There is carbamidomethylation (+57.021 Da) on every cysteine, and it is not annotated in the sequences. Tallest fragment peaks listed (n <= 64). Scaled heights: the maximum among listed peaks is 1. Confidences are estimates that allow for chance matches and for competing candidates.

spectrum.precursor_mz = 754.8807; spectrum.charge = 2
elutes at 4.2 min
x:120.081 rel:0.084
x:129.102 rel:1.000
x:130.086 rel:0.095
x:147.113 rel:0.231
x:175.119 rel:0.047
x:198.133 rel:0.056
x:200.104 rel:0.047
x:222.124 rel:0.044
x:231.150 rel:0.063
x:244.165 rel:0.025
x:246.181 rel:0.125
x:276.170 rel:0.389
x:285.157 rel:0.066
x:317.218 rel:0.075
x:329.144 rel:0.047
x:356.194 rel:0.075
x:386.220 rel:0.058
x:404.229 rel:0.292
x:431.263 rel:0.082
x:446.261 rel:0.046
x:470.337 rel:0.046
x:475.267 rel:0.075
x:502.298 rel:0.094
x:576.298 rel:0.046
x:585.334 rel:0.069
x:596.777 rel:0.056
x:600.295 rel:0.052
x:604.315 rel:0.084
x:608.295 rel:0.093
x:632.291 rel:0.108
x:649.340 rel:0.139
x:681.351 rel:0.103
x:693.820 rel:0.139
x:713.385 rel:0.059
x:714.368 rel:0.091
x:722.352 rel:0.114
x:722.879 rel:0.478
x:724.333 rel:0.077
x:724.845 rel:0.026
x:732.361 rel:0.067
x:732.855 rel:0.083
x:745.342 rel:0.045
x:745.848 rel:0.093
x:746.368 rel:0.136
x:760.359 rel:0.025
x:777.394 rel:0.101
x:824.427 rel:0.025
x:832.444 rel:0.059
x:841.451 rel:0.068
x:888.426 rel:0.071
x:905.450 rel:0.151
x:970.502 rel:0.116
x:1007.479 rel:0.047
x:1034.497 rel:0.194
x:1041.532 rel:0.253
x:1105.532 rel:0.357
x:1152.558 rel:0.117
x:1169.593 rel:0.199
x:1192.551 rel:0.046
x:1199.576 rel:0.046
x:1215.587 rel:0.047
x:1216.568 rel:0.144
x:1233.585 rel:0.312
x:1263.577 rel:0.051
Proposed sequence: FKQAEQQM[Oxidation]ANAVK (99%)
Mods: oxidation on M8
Explained intensity: 84%
Bond coverage: 12 of 12
Protein: Programmed cell death 6-interacting protein (PDCD6IP, A0A2B4SVC1)
Position in protein: 277-289
Observed mass: 1507.747 Da
Stretches of unproven order: none
Annotated peaks:
120.08	Imm-F
129.10	y1-H2O
130.09	y1-NH3
147.11	y1
200.10	internal QA
246.18	y2
276.17	b2
285.16	internal NAV
317.22	y3
329.14	internal QAE
356.19	internal ANAV
386.22	b3-H2O
404.23	b3
431.26	y4
475.27	b4
502.30	y5
585.33	y6-CH4SO
596.78	b10++
604.32	b5
608.30	y11-H2O++
632.29	b11++
649.34	y6
681.35	y12++
714.37	b6-H2O
722.88	parent-CH4SO++
732.36	b6
746.37	parent-NH3++
760.36	y7-NH3
777.39	y7
841.45	y8-CH4SO
888.43	y8-NH3
905.45	y8
970.50	y9-CH4SO
1007.48	b8
1034.50	y9
1041.53	y10-CH4SO
1105.53	y10
1169.59	y11-CH4SO
1192.55	b10
1199.58	b11-CH4SO
1215.59	y11-H2O
1216.57	y11-NH3
1233.59	y11
1263.58	b11

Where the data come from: Sample origin: Stylophora pistillata. The study asks how two pocilloporid corals, Stylophora pistillata and Pocillopora damicornis, adjust their proteomes to ocean acidification. Colonies were kept for about two months in seawater at control (~480 ppm), moderate (~940 ppm) or high (~2800 ppm) pCO2, and whole-body tissue was analysed by label-free quantitative proteomics with three or more replicates per species and treatment. The sample: material: whole body tissue; treatment: seawater pCO2 ~480 ppm (control); time: 62 days; medium: seawater at 28 C; method: Q Exactive HF, label-free. Digestion enzyme: trypsin. Precursor fragmentation: HCD.